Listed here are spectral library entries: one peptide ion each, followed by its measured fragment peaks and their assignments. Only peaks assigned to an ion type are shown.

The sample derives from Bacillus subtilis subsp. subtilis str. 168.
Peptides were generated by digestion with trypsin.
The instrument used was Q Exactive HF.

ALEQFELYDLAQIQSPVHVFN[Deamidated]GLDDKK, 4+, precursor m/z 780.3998
101.071	27	Q immonium
110.072	14	H immonium
120.081	25	F immonium
129.102	46	y1-H2O
136.076	88	Y immonium
147.113	32	y1
157.134	90	a2
185.128	66	b2
197.129	20	internal PV
200.103	48	internal AQ
201.123	29	internal DL-CO
214.155	13	internal QI-CO
229.118	19	internal DL
240.098	17	internal EQ-H2O
242.150	23	internal QI
258.109	28	internal EQ
275.208	58	y2
277.118	18	internal FE
279.098	26	internal YD
313.187	19	internal LAQ
314.171	26	b3
390.234	21	y3
392.182	25	internal LYD
405.177	13	internal EQF
442.229	24	b4
566.633	16	y15(3+)
587.299	13	y10(2+)
589.298	28	b5
609.320	18	y16(3+)
675.367	42	y6
685.359	31	y12(2+)
718.340	39	b6
728.875	62	y13(2+)
783.900	17	y14-H2O(2+)
784.394	67	y14-NH3(2+)
790.394	20	y7
792.904	90	y14(2+)
831.425	41	b7
849.447	100	y15(2+)
904.964	49	y16-NH3(2+)
913.475	56	y16(2+)
913.977	78	y16(2+) isotope
937.463	26	y8
948.994	52	y17(2+)
994.490	17	b8
1063.047	14	y19(2+)
1063.551	24	y19(2+) isotope
1109.515	60	b9
1222.599	15	b10
1223.599	15	b10 isotope
1421.692	13	b12
P(correct): 99%